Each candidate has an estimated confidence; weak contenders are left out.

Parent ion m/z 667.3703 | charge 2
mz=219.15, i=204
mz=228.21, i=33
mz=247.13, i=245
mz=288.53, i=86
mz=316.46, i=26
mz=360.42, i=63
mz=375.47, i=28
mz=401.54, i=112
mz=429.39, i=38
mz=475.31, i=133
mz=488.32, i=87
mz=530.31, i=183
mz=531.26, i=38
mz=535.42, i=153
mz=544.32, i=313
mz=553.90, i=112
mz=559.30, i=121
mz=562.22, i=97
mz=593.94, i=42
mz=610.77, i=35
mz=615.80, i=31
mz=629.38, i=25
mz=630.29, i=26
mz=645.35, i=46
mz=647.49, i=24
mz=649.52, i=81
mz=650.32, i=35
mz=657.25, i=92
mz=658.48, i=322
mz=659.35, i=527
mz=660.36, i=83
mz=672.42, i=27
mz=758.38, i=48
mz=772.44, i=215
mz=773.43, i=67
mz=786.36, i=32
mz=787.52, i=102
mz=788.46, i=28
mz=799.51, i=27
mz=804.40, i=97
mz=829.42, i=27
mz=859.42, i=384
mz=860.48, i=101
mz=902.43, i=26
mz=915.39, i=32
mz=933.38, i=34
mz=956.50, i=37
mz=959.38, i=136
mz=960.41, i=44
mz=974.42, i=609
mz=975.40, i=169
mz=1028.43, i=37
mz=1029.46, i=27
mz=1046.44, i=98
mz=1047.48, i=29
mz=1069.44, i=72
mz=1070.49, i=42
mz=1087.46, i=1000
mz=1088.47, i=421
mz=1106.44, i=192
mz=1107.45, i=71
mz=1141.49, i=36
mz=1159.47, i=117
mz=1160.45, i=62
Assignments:
| m/z | ion |
|---|---|
| 401.54 | y3 +IIR |
| 530.31 | y4 +E |
| 659.35 | y5 +E |
| 772.44 | y6 +I |
| 859.42 | y7 +S |
| 974.42 | y8 +D |
| 1087.46 | y9 +L |
| 593.94 | y10++ +V |
| 247.13 | b2 +FV |
| 475.31 | b4 +LD |
| 562.22 | b5 +S |
| 804.40 | b7 +IE |
| 933.38 | b8 +E |
| 1046.44 | b9 +I |
| 1159.47 | b10 +I |
| 956.50 | y8-H2O |
| 1069.44 | y9-H2O |
| 535.42 | y9-H2O++ |
| 657.25 | b6-H2O |
| 786.36 | b7-H2O |
| 915.39 | b8-H2O |
| 1028.43 | b9-H2O |
| 1141.49 | b10-H2O |
| 219.15 | a2 |
| 544.32 | y9++ or b5-H2O |
| 658.48 | precursor-H2O++ |
| 531.26 | y4 isotope |
| 660.36 | y5 isotope |
| 773.43 | y6 isotope |
| 860.48 | y7 isotope |
| 975.40 | y8 isotope |
| 1029.46 | b9-H2O isotope |
| 1047.48 | b9 isotope |
| 1088.47 | y9 isotope |
| 1160.45 | b10 isotope |
Hits:
#1 FVLDSIEEIIR, confident
Modified residues: none | Bond coverage: 10 of 10 | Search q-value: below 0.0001 | Species: Bemisia tabaci

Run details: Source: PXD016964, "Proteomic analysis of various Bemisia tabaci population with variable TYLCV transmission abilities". Sampled organism(s): Bemisia tabaci. Proteins were cut into peptides with trypsin. Note that the instrument was LTQ Orbitrap Velos. MS2 resolution: low (0.5 m/z tolerance).